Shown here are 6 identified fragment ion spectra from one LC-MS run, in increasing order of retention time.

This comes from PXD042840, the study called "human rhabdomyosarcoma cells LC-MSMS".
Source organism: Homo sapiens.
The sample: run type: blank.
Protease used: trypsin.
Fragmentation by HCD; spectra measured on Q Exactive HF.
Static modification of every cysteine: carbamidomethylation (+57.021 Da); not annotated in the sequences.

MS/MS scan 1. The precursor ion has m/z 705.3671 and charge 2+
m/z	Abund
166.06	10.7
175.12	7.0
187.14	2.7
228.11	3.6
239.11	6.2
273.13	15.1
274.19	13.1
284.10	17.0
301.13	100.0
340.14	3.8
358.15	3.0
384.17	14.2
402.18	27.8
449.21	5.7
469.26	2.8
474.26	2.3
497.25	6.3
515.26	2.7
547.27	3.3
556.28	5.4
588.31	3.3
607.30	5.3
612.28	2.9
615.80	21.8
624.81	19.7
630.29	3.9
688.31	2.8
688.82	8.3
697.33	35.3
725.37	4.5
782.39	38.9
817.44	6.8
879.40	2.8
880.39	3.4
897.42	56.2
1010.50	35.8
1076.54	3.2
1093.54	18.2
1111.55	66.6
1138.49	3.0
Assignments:
- 175.12: y1
- 607.30: y5
- 817.44: y7
- 1076.54: y9
Peptide call: VPHCVPISAHHR (0.90)
Elemental formula: C61H96N22O15S

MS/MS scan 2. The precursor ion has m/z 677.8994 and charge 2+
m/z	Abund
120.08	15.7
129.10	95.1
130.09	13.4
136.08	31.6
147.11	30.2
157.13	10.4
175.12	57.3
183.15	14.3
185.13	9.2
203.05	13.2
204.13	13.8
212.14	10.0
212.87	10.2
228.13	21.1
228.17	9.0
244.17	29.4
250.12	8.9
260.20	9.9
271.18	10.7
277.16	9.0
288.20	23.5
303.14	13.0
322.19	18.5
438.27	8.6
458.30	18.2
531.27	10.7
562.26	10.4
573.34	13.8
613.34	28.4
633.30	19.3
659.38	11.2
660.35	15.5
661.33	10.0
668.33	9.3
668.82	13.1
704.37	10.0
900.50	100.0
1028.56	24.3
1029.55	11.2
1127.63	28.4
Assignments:
- 175.12: y1
- 288.20: y2
- 573.34: y5
- 704.37: y6
- 900.50: y8
- 1028.56: y9
- 1127.63: y10
- 228.17: b2
- 271.18: y2-NH3
- 438.27: b4-NH3
Peptide call: KVVQPVMPTSLR (0.99)
Elemental formula: C60H107N17O16S

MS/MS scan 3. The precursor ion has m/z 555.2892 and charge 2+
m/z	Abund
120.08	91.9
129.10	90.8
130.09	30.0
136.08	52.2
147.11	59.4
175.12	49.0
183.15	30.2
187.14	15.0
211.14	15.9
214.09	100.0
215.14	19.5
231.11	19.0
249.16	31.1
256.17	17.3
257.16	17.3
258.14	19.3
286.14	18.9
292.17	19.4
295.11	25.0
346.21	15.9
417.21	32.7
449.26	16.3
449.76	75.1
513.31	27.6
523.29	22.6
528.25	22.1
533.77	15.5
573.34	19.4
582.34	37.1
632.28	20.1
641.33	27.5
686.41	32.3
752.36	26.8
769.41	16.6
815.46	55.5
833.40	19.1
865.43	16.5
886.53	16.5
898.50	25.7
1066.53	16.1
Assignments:
- 147.11: y1
- 346.21: y3
- 573.34: y5
- 686.41: y6
- 815.46: y7
- 295.11: b2
- 129.10: y1-H2O
- 130.09: y1-NH3
- 258.14: y2-NH3
- 898.50: y8-CH4SO
- 231.11: b2-CH4SO
- 523.29: prec-CH4SO++
- 120.08: imm(F)
Peptide call: FM[Oxidation]ELNLAQK (0.99)
Elemental formula: C49H80N12O15S

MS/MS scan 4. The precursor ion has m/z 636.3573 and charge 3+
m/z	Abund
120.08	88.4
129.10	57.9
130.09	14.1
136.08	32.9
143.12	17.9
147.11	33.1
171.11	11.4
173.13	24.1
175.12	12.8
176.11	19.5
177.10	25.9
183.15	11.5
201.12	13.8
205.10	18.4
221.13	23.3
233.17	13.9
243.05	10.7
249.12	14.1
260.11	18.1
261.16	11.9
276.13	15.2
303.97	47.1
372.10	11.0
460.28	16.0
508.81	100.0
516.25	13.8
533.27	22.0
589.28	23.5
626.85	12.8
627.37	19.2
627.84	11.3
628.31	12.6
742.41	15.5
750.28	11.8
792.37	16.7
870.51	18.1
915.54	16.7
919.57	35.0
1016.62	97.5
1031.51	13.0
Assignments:
- 147.11: y1
- 919.57: y8
- 460.28: y8++
- 1016.62: y9
- 508.81: y9++
- 249.12: b2
- 533.27: b5
- 792.37: b7
- 129.10: y1-H2O
- 130.09: y1-NH3
- 516.25: b5-NH3
- 221.13: a2
- 260.11: internal MQ
- 120.08: imm(F)
- 136.08: imm(Y)
Peptide call: FTGNIMQVPPLYSALKK (0.90)
Elemental formula: C89H143N21O23S

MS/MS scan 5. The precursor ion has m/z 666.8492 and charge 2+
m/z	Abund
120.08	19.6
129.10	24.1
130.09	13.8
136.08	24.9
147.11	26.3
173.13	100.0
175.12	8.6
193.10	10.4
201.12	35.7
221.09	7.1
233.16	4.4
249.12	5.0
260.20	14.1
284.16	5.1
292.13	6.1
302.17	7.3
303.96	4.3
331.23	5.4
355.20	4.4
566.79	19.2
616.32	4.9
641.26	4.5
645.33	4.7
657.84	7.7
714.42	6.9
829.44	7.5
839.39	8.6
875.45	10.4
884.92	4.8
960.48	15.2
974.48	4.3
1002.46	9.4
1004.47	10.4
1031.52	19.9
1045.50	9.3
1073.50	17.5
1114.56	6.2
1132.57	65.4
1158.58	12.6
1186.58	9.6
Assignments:
- 147.11: y1
- 260.20: y2
- 1073.50: b9
- 1186.58: b10
- 129.10: y1-H2O
- 130.09: y1-NH3
- 1045.50: a9
- 1158.58: a10
- 657.84: prec-H2O++
Peptide call: KLEDTLEEDIK (0.90)
Elemental formula: C57H97N13O23

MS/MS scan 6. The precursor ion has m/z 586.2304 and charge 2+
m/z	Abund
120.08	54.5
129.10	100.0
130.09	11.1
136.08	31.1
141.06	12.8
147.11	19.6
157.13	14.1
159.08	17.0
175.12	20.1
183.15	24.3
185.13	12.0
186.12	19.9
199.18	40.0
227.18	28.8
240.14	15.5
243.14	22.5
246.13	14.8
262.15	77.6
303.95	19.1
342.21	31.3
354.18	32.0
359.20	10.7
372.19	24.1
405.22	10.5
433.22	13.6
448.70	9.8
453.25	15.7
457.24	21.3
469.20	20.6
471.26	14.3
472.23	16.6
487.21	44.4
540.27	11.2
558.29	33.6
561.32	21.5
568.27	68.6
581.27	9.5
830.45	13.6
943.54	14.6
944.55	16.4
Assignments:
- 175.12: y1
- 262.15: y2
- 359.20: y3
- 120.08: imm(F)
Peptide call: ENDCM[Oxidation]FPSR (0.90)
Elemental formula: C46H70N14O18S2